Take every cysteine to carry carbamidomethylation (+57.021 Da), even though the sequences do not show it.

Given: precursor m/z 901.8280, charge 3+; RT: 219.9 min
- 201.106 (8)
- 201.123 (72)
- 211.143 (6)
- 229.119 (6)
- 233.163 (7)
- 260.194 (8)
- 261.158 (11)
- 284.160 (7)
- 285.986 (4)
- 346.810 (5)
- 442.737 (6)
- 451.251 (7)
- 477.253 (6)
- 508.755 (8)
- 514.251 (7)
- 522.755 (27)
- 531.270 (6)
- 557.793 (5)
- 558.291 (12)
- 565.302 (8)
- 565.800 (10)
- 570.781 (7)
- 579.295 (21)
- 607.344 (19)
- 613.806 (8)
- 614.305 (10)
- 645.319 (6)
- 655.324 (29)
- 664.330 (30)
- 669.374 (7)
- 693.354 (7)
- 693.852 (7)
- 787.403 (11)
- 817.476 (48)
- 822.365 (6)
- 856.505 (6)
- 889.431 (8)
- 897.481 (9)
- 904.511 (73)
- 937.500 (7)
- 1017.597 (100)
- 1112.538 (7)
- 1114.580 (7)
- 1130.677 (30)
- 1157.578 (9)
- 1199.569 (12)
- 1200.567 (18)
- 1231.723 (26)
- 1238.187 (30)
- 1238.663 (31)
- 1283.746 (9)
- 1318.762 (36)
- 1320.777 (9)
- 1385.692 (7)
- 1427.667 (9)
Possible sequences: {"[Carbamyl]-DIPKRPFSQCLSTIISPLFAELK": 0.85}
Molecular formula: C123H199N31O35S | Precursor error: +5.8 ppm | Neutral mass: 2702.462 Da
Identified fragments: internal LS at 201.123 | internal IP at 211.143 | internal LF-CO at 233.163 | y2+ at 260.194 | internal LF at 261.158 | internal PLFAE at 558.291 | y5+ at 607.344 | b11++ at 693.354 | b11++ isotope at 693.852 | b13++ at 787.403 | y7+ at 817.476 | b7+ at 897.481 | y8+ at 904.511 | y9+ at 1017.597 | y10+ at 1130.677 | y11+ at 1231.723 | y12+ at 1318.762 | b11+ at 1385.692

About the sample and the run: The sample material stems from Homo sapiens. Sample conditions: strain: LoVo. For digestion, trypsin was used. Fragmentation used: HCD.